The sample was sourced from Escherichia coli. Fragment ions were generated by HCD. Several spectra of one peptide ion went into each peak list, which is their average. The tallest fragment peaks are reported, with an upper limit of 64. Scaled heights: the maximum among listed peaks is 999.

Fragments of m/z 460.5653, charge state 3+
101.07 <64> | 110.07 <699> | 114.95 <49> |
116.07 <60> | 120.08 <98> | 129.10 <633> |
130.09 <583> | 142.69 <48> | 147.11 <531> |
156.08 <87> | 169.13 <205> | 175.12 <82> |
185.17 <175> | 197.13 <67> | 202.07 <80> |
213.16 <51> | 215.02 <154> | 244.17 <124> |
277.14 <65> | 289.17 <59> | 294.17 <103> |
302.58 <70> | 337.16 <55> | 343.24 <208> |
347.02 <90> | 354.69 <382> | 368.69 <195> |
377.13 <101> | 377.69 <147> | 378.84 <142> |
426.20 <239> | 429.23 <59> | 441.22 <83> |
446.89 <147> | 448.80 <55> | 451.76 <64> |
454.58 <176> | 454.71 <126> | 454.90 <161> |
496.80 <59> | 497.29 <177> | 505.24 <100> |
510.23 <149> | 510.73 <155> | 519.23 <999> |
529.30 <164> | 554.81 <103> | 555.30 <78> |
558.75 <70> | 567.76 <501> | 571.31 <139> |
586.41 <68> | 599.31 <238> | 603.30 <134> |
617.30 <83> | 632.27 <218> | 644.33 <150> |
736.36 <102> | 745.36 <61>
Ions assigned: 110.07 -> imm. H, 120.08 -> imm. F, 129.10 -> y1-H2O, 130.09 -> y1-NH3, 147.11 -> y1, 169.13 -> int(PV-CO), 197.13 -> int(PV), 277.14 -> b2-NH3, 294.17 -> b2, 343.24 -> y3, 368.69 -> b6²⁺, 426.20 -> b7²⁺, 454.71 -> b8²⁺, 510.23 -> b9-H2O²⁺, 510.73 -> b9-NH3²⁺, 519.23 -> b9²⁺, 529.30 -> y5, 558.75 -> b10-H2O²⁺, 567.76 -> b10²⁺, 571.31 -> a5, 599.31 -> b5, 617.30 -> b11²⁺, 644.33 -> y6
Putative peptide: HRTGFHN[Deamidated]GEPVK [confident, 99%]
Calculated mass: 1378.6742 Da; Protein: Ribosomal protein uS12 methylthiotransferase RimO (rimO, P0AEI4); Residues: 205-216; Organism: Escherichia coli